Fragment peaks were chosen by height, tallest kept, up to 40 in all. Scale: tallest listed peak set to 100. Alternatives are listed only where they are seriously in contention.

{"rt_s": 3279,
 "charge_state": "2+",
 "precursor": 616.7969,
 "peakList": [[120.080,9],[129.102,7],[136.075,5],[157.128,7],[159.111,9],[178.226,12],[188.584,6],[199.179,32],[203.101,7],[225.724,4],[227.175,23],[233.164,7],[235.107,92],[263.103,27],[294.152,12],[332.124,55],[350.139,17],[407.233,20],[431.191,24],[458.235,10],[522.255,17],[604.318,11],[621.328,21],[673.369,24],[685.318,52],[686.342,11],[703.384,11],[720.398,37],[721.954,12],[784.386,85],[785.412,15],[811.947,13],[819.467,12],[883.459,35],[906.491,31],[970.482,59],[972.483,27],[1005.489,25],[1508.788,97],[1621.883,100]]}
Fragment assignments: imm(F) at 120.080, y1-18 at 129.102, imm(Y) at 136.075, a2 at 235.107, b2 at 263.103, y2 at 294.152, b3-18 at 332.124, b3 at 350.139, y3 at 407.233, b4-18 at 431.191, y4 at 522.255, y5-64 at 621.328, y5 at 685.318, y6 at 784.386, y7 at 883.459, y8-64 at 906.491, y8 at 970.482
Shortlist: {"DFSVVYDLM(+15.99)K": "99%"}
Modifications: oxidation on M9; Chemical formula: C56H85N11O18S; Calculated monoisotopic mass: 1231.5795 Da; Mass error: -0.2 ppm; Bonds covered: 7 of 9; Neutral mass: 1231.579 Da

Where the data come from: The analysed material came from Drosophila melanogaster. Enzyme: trypsin. The instrument was Orbitrap Fusion Lumos.